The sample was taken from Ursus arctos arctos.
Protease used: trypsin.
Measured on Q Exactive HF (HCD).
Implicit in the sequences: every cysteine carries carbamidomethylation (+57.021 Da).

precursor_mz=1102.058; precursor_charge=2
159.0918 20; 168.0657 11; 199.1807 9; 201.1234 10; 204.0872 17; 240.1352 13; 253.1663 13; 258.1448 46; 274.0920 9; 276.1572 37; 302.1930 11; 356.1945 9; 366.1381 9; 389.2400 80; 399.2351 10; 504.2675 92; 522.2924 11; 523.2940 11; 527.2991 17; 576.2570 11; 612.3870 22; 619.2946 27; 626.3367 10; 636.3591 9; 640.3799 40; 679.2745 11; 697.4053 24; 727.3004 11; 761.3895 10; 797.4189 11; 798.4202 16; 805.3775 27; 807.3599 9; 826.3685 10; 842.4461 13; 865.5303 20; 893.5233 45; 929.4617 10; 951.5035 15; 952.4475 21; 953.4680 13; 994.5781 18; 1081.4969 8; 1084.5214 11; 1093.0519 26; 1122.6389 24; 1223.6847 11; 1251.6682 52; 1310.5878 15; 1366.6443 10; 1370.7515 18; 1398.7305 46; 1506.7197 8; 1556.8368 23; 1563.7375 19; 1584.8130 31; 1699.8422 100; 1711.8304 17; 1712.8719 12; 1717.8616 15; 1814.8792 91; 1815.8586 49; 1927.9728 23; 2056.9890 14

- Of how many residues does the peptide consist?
  18 residues long.

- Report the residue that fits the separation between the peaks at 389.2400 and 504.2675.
  Gap 115.0275: asparagine (N) with deamidation, residue mass 115.0269.

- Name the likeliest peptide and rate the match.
  1. LREQIGPVTQEFWDN(deam)LEK (99%)

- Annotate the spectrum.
  159.0918 is imm W | 201.1234 is int(VT) | 253.1663 is b2-NH3+ | 258.1448 is y2-H2O+ | 276.1572 is y2+ | 389.2400 is y3+ | 399.2351 is b3+ | 504.2675 is y4+ | 527.2991 is b4+ | 612.3870 is a5+ | 619.2946 is y5+ | 626.3367 is b11++ | 640.3799 is b5+ | 697.4053 is b6+ | 805.3775 is y6+ | 865.5303 is a8+ | 893.5233 is b8+ | 952.4475 is y7+ | 994.5781 is b9+ | 1081.4969 is y8+ | 1093.0519 is precursor-H2O++ | 1122.6389 is b10+ | 1223.6847 is a11+ | 1251.6682 is b11+ | 1310.5878 is y10+ | 1370.7515 is a12+ | 1398.7305 is b12+ | 1506.7197 is y12+ | 1556.8368 is a13+ | 1563.7375 is y13+ | 1584.8130 is b13+ | 1699.8422 is b14+ | 1814.8792 is b15+ | 1927.9728 is b16+ | 2056.9890 is b17+

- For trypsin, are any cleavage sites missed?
  1 missed: after R2.

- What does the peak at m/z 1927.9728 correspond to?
  m/z 1927.9728 = b16+; the first 16 residues (LREQIGPVTQEFWDNL), charge 1+.

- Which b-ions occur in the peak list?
  b3, b4, b5, b6, b8, b9, b10, b11, b12, b13, b14, b15, b16 and b17.